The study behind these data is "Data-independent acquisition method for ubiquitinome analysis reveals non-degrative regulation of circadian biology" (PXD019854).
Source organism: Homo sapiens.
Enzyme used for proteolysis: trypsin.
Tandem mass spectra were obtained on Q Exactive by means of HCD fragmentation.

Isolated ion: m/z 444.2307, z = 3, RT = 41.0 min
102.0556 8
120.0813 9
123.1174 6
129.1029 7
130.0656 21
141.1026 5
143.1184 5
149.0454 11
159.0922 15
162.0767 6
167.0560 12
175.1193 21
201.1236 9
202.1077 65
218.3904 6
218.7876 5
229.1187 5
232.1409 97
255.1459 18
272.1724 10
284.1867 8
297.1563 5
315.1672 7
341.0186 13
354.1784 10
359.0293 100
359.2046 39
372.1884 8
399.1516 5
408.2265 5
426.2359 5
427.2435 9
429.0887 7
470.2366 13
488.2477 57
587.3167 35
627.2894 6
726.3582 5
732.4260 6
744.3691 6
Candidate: EK(+114.04)WSVVESPR, probability 0.99
Modified residues: a diglycine remnant of ubiquitin on K2
Monoisotopic mass: 1329.6677 Da
Precursor mass error: +1.9 ppm
Organism: Homo sapiens
Observed mass: 1329.670 Da
Identified fragments:
  488.2477 y4
  359.2046 y3
  587.3167 y5
  175.1193 y1
  255.1459 y2-NH3
  159.0922 immonium W
  470.2366 y4-H2O
  272.1724 y2
  354.1784 b2-H2O
  372.1884 b2
  102.0556 a1
  744.3691 b5
  627.2894 b4-H2O
  726.3582 b5-H2O